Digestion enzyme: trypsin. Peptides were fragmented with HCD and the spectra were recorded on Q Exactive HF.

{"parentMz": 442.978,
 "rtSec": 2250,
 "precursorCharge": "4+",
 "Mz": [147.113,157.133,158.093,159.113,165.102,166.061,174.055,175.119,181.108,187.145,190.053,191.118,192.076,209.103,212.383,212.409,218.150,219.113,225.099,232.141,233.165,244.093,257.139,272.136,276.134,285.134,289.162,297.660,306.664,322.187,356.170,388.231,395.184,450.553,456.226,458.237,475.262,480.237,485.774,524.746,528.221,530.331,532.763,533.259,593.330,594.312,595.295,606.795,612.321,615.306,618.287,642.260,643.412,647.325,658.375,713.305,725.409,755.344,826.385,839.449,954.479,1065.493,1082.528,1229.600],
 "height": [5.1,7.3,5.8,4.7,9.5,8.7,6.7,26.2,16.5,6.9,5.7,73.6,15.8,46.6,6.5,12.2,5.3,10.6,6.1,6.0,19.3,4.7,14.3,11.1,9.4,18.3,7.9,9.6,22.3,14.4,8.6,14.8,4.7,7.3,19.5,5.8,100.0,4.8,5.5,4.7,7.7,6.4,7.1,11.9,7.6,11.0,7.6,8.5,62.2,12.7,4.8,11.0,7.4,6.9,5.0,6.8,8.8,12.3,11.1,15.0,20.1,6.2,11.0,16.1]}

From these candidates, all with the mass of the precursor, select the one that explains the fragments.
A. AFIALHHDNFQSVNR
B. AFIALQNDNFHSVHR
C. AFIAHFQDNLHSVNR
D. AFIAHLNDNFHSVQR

C; AFIAHFQDNLHSVNR.

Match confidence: 99%
Annotated peaks: y1-17 158.093, y1 175.119, AH-28 internal 181.108, a2 191.118, AH internal 209.103, b2 219.113, HS internal 225.099, QD internal 244.093, HF-28 internal 257.139, y2-17 272.136, FQ internal 276.134, HF internal 285.134, y2 289.162, y5-18^2 297.660, y5^2 306.664, IAH internal 322.187, AHF internal 356.170, y3 388.231, y11^3 456.226, y4-17 458.237, y4 475.262, HFQD internal 528.221, y9-18^2 532.763, y9-17^2 533.259, y5-18 594.312, y5-17 595.295, y10-17^2 606.795, y5 612.321, y10^2 615.306, y6 725.409, y7 839.449, y8 954.479, y9 1082.528, y10 1229.600